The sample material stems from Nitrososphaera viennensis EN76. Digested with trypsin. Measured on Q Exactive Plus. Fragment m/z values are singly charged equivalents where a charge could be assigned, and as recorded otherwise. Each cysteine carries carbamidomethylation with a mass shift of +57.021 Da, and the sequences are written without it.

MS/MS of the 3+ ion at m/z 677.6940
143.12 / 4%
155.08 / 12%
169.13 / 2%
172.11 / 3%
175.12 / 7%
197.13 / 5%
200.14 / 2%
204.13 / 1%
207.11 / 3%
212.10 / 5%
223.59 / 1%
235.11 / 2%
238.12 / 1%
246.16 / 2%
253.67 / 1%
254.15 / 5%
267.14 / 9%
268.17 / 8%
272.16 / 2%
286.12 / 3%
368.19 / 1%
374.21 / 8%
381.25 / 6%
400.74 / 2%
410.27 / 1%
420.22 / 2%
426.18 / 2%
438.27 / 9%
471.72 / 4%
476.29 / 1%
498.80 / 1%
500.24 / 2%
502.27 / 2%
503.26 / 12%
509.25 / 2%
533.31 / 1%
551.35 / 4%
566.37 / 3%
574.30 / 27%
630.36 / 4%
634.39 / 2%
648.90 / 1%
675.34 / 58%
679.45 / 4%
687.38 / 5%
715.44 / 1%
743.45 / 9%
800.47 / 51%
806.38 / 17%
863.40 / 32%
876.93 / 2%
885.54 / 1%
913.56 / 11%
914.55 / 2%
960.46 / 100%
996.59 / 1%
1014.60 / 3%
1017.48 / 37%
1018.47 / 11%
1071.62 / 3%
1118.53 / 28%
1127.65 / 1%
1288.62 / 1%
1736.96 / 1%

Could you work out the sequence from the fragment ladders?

The uncharged mass of the precursor at m/z 677.6940 (3+) is 2030.060 Da.

y series, reading in from the C-terminus, initial value water plus a proton (19.018):
y1 175.12: +156.10 = R
y2 246.16: +71.04 = A
y3 374.21: +128.05 = Q
y4 503.26: +129.05 = E
y5 574.30: +71.04 = A
y6 675.34: +101.04 = T
y7 806.38: +131.04 = M
y8 863.40: +57.02 = G
y9 960.46: +97.06 = P
y10 1017.48: +57.02 = G
y11 1118.53: +101.05 = T
From: last y ion; to: whole peptide (MH+); difference: 912.54 = a gap that this step does not resolve

Stepping through the b ions from the N-terminus, beginning from a proton (1.007):
b2 235.11: +234.10 = possibly A + Y, or F + S, or H + P (order not shown)
b ion 630.36: +395.25 = a gap that this step does not resolve
b ion 743.45: +113.09 = L/I
b ion 800.47: +57.02 = G
b ion 913.56: +113.09 = L/I
b ion 1014.60: +101.04 = T
b ion 1071.62: +57.02 = G

Result: [234.10][395.25]LGLTGPGMTAEQAR, incomplete where a mass is shown. Mass does not tell L from I, so L stands for either.

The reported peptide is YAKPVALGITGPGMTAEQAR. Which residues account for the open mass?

Gap 234.10 -> YA (234.100)
Gap 395.25 -> KPVA (395.253)
The whole peptide comes to 2030.062 Da, against 2030.060 measured.

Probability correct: 99%
Matched peaks:
175.12 y1
246.16 y2
374.21 y3
503.26 y4
574.30 y5
675.34 y6
806.38 y7
863.40 y8
960.46 y9
1017.48 y10
509.25 y10^2
1118.53 y11
235.11 b2
630.36 b6
743.45 b7
800.47 b8
400.74 b8^2
913.56 b9
1014.60 b10
1071.62 b11
471.72 y9-H2O^2
500.24 y10-H2O^2
996.59 b10-H2O
498.80 b10-H2O^2
207.11 a2
155.08 int GP
169.13 int PV-CO
197.13 int PV
200.14 int AK
212.10 int GPG
254.15 int GIT-H2O
268.17 int PVA
272.16 int GIT
286.12 int PGM
381.25 int PVAL
438.27 int PVALG
551.35 int PVALGI